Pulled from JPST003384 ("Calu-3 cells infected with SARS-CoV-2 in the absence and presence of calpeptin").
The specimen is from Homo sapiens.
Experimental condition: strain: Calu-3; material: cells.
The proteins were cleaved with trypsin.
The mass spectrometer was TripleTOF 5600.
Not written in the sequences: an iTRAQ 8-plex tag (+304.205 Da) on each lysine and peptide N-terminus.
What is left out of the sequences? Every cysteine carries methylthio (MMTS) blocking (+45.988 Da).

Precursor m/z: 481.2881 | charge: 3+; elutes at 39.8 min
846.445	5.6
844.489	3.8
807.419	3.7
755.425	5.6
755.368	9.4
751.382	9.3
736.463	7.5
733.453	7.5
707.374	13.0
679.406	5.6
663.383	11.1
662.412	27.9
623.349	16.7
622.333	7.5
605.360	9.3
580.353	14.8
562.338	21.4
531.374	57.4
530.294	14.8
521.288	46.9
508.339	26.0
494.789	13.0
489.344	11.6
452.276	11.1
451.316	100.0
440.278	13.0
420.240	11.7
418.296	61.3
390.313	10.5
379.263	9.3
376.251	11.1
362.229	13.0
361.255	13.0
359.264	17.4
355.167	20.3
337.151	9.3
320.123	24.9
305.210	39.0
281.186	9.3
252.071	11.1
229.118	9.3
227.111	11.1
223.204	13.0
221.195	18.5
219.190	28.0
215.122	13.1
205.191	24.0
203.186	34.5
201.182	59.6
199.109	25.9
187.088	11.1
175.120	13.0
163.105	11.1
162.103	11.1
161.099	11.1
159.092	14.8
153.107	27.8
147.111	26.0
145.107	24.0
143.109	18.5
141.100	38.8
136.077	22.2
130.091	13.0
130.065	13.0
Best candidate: LIMAEEK 95%
Elemental formula: C50[13C]14H112N14[15N]2O18S
Calculated mass: 1440.8472 Da
Precursor mass error: -3.2 ppm
Share of listed intensity explained: 27%
Bond coverage: 6 of 6
Measured neutral mass: 1440.842 Da
Order not fixed by the main ion series: none
Fragment assignments:
846.445	5.6 unassigned
844.489	3.8 b5-H2O
807.419	3.7 unassigned
755.425	5.6 unassigned
755.368	9.4 unassigned
751.382	9.3 unassigned
736.463	7.5 unassigned
733.453	7.5 b4
707.374	13.0 unassigned
679.406	5.6 unassigned
663.383	11.1 unassigned
662.412	27.9 b3
623.349	16.7 unassigned
622.333	7.5 unassigned
605.360	9.3 unassigned
580.353	14.8 y2
562.338	21.4 y2-H2O
531.374	57.4 b2
530.294	14.8 unassigned
521.288	46.9 unassigned
508.339	26.0 unassigned
494.789	13.0 unassigned
489.344	11.6 unassigned
452.276	11.1 unassigned
451.316	100.0 y1
440.278	13.0 unassigned
420.240	11.7 unassigned
418.296	61.3 b1
390.313	10.5 unassigned
379.263	9.3 unassigned
376.251	11.1 unassigned
362.229	13.0 unassigned
361.255	13.0 unassigned
359.264	17.4 unassigned
355.167	20.3 unassigned
337.151	9.3 unassigned
320.123	24.9 unassigned
305.210	39.0 cleaved tag
281.186	9.3 unassigned
252.071	11.1 unassigned
229.118	9.3 unassigned
227.111	11.1 unassigned
223.204	13.0 unassigned
221.195	18.5 unassigned
219.190	28.0 unassigned
215.122	13.1 unassigned
205.191	24.0 unassigned
203.186	34.5 unassigned
201.182	59.6 unassigned
199.109	25.9 unassigned
187.088	11.1 unassigned
175.120	13.0 unassigned
163.105	11.1 unassigned
162.103	11.1 unassigned
161.099	11.1 unassigned
159.092	14.8 unassigned
153.107	27.8 unassigned
147.111	26.0 unassigned
145.107	24.0 unassigned
143.109	18.5 unassigned
141.100	38.8 unassigned
136.077	22.2 unassigned
130.091	13.0 unassigned
130.065	13.0 unassigned